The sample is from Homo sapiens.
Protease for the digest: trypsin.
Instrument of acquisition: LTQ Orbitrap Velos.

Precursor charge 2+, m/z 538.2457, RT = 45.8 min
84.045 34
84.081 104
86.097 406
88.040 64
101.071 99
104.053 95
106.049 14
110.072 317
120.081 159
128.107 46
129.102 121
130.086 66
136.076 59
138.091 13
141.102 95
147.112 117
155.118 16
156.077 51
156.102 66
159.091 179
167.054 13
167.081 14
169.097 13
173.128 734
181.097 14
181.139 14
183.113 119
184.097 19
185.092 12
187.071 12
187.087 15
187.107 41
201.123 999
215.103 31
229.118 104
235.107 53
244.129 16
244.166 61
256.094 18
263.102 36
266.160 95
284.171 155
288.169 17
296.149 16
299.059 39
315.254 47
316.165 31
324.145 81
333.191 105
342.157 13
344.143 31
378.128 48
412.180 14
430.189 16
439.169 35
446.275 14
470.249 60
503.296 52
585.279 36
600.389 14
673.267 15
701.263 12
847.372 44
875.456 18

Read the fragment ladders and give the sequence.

Precursor (2+) at m/z 538.2457: neutral mass 1074.477 Da.

y series read C-terminus first; origin at water plus a proton (19.018):
y1 147.112: +128.094 = K
y2 284.171: +137.059 = H
y3 470.249: +186.078 = W
y4 585.279: +115.030 = D
y6 847.372: +262.093 = a gap consistent with D + F, or M + M
Delta mass, final y ion to intact peptide (MH+): 228.11 = a gap consistent with D + L/I, or E + V, or M + P

b ions read from the N-terminal end; the starting point is a proton (1.007):
b2 229.118: +228.111 = a gap consistent with D + L/I, or E + V, or M + P
b3 344.143: +115.025 = D

Given the precursor mass, the b ion at 344.143 and the y ion at 585.279 break bonds that are 147.07 apart: F

Result: [228.111]DFDWHK, incomplete where a mass is shown.

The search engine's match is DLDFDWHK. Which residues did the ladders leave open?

DL weighs 228.111, for the gap of 228.111.
The whole peptide comes to 1074.477 Da, against 1074.477 measured.

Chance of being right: 99%
Assignments: a(2) 201.123, Imm-L/I 86.097, Imm-H 110.072, Imm-W 159.091, Imm-F 120.081, y(2) 284.171, y(1)-H2O 129.102, y(1) 147.112, Imm-K-NH3 84.081, b(2) 229.118, y(2)-H2O 266.160, int WH 324.145, y(1)-NH3 130.086, a(1) 88.040, y(3) 470.249, int DF-CO 235.107, int DFD 378.128, y(6) 847.372, int DF 263.102, y(4) 585.279, int DWH 439.169, b(3) 344.143, int WH-CO 296.149